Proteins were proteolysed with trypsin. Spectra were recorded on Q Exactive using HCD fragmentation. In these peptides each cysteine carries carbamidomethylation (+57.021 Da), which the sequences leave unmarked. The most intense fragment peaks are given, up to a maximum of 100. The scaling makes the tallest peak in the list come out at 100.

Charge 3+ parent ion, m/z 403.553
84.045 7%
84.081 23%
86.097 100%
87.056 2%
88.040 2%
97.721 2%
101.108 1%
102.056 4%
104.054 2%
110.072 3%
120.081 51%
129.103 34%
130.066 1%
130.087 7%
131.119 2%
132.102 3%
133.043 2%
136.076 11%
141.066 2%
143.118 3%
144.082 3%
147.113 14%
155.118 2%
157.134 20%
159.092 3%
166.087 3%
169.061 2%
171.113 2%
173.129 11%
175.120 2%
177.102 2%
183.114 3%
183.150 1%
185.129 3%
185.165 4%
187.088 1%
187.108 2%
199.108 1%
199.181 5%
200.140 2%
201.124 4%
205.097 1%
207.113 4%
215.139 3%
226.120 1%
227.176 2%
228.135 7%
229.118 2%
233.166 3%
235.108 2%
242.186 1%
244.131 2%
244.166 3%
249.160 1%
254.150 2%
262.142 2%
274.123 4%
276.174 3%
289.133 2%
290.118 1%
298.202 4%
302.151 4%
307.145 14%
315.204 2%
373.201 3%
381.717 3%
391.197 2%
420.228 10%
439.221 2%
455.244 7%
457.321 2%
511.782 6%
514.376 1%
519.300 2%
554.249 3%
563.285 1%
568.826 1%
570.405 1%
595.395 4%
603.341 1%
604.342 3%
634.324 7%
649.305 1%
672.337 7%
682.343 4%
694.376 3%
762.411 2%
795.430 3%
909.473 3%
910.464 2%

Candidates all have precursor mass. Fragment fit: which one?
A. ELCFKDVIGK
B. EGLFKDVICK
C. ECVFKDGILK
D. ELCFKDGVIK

Select B (EGLFKDVICK). How many b and y ions does each candidate match? 1 for A, 10 for B, 1 for C and 1 for D.

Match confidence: 0.99
Annotated peaks:
- 84.045: immonium E-H2O
- 84.081: immonium K-NH3
- 86.097: immonium L/I
- 88.040: immonium D
- 101.108: immonium K
- 102.056: a1
- 120.081: immonium F
- 129.103: y1-H2O
- 130.087: y1-NH3
- 133.043: immonium C(cam)
- 143.118: GL-CO internal
- 147.113: y1
- 169.061: b2-H2O
- 171.113: GL internal
- 244.131: KD internal
- 274.123: IC internal
- 289.133: y2-H2O
- 290.118: y2-NH3
- 307.145: y2
- 373.201: y6-NH3^2
- 381.717: y6^2
- 391.197: FKD internal
- 420.228: y3
- 455.244: y7^2
- 511.782: y8^2
- 519.300: y4
- 634.324: y5
- 672.337: b6-H2O
- 762.411: y6
- 909.473: y7
Probably co-isolated: ALLNLKDYEK, charge 3, m/z 402.90; its peaks: b2 185.129, y3 439.221, y4 554.249, y5 682.343, y6 795.430